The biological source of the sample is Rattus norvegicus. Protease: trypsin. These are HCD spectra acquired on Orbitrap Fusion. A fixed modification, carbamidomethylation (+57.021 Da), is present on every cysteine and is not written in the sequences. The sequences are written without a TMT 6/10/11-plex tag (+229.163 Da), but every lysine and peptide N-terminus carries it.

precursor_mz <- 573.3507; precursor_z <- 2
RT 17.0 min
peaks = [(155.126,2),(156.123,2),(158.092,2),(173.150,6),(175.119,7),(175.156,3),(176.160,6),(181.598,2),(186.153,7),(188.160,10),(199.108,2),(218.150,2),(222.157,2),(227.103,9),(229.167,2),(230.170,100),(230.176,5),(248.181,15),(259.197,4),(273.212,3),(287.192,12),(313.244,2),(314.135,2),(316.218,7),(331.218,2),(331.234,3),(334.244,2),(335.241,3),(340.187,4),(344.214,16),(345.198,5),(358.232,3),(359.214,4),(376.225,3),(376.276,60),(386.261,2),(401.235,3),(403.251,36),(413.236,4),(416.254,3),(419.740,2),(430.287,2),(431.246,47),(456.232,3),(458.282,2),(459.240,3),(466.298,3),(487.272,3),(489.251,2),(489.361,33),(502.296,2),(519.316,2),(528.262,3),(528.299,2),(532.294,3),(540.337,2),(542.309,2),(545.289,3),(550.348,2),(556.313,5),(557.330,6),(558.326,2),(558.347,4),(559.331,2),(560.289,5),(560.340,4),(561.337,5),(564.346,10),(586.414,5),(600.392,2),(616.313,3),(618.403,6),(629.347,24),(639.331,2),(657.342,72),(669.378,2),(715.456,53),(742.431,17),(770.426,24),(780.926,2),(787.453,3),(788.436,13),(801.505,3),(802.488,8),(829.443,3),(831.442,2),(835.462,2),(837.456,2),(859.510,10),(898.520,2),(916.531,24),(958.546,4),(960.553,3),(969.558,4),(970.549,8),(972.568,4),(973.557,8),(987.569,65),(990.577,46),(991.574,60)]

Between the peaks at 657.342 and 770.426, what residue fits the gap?
It works out to 113.084, which fits leucine or isoleucine (L/I) (residue mass 113.084).

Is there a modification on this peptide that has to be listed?
Modifications to report: none.

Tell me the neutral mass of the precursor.
Neutral mass = 2 × (m/z − 1.00728) = 1144.687 Da.

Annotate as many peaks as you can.
- y1 +K, 376.276
- y2 +I, 489.361
- y3 +E, 618.403
- y4 +P, 715.456
- y4²⁺, 358.232
- y5 +S, 802.488
- y6 +G, 859.510
- b1 +G, 287.192
- b2 +G, 344.214
- b3 +S, 431.246
- b4 +P, 528.299
- b5 +E, 657.342
- b6 +I, 770.426
- y3-H2O, 600.392
- b3-H2O, 413.236
- b5-H2O, 639.331
- a1, 259.197
- a2, 316.218
- a3, 403.251
- a5, 629.347
- a6, 742.431
- prec-H2O²⁺, 564.346
- internal PE-CO, 199.108
- internal PE, 227.103
- internal SPE, 314.135
- internal PEI, 340.187
- whole tag, 230.170

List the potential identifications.
GGSPEIK
Assignment confidence: 99%

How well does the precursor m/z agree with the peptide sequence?
Using the theoretical m/z of 573.3502, one obtains an error of +0.9 ppm.

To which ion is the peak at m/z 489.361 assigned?
The ion observed at m/z 489.361 is y2. It represents the last 2 residues (IK), charge 1+.